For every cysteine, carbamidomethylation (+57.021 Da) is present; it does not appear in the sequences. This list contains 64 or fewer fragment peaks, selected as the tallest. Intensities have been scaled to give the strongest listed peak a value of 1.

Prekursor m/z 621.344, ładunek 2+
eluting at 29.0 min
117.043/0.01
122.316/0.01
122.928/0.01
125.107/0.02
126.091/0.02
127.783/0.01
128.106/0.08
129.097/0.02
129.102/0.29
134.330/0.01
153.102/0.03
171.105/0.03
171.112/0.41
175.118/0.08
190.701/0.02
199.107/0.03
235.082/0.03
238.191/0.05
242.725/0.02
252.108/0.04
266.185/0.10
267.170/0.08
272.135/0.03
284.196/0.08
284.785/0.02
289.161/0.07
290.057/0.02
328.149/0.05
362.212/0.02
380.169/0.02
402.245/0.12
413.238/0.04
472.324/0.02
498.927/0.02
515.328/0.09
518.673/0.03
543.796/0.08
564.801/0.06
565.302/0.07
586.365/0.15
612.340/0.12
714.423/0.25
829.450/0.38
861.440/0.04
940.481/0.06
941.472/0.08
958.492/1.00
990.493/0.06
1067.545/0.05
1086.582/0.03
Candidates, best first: {"[Acetyl]-LKEDQAIINR": "85%"}
Formula: C53H92N16O18; Intensity explained: 65%; Backbone bonds with an ion: 9 of 9; Organism: Flavobacterium johnsoniae; Precursor neutral mass: 1240.673 Da; Order taken from the database: none
Fragment assignments: 128.106 (a1); 175.118 (y1); 266.185 (b2-18); 267.170 (b2-17); 272.135 (y2-17); 284.196 (b2); 289.161 (y2); 402.245 (y3); 413.238 (b3); 515.328 (y4); 543.796 (y9^2); 586.365 (y5); 612.340 (precursor-18^2); 714.423 (y6); 829.450 (y7); 940.481 (y8-18); 941.472 (y8-17); 958.492 (y8); 1086.582 (y9)

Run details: Sample organism: Flavobacterium johnsoniae UW101. Recorded for this sample: strain: UW101; extract: SDS-PAGE gel bands, trypsin digest. enzyme=trypsin. Spectrometer: Orbitrap Fusion Lumos.